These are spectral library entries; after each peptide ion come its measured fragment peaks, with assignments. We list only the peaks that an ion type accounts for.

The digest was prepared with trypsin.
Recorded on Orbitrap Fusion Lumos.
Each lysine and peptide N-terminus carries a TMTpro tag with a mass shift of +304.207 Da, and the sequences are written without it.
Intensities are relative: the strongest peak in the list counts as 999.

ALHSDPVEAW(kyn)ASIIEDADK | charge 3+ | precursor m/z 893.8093
397.207	127	PVEA internal
405.723	119	b5-18^2
414.729	999	b5^2
451.319	568	y1
463.255	302	b6^2
489.334	169	b2
512.789	521	b7^2
566.346	290	y2
577.310	933	b8^2
587.282	152	PVEAW(kyn) internal
612.828	906	b9^2
626.393	219	b3
637.384	230	y3
707.866	423	b10^2
743.385	189	b11^2
752.406	430	y4
777.895	373	b12-18^2
786.898	125	b12^2
787.401	199	b12^2+i
828.453	609	b5
863.439	167	y5-18
881.452	616	y5
994.537	536	y6
1194.658	169	y8
1265.677	110	y9
ID confidence: highly likely, 90%

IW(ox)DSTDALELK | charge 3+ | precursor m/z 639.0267
243.133	100	LE internal
305.214	155	tag ion
390.303	243	a1
418.298	908	b1
451.319	999	y1
564.403	746	y2
620.373	233	b2
675.435	111	y3-18
693.446	429	y3
735.396	273	b3
804.417	63	b4-18
806.529	137	y4
822.429	133	b4
1038.502	316	b6
1091.532	55	b7-18
1109.539	318	b7
ID confidence: highly likely, 90%

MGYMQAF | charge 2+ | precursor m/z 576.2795
120.080	122	immonium F
136.075	53	immonium Y
166.086	146	y1
237.123	60	y2
260.106	50	MQ internal
305.214	34	tag ion
347.171	24	y3-18
408.261	28	a1
436.254	167	b1
493.275	294	b2
628.344	259	a3
656.338	999	b3
759.383	80	a4
787.378	280	b4
887.446	31	a5
915.434	69	b5
ID confidence: almost certain, 99%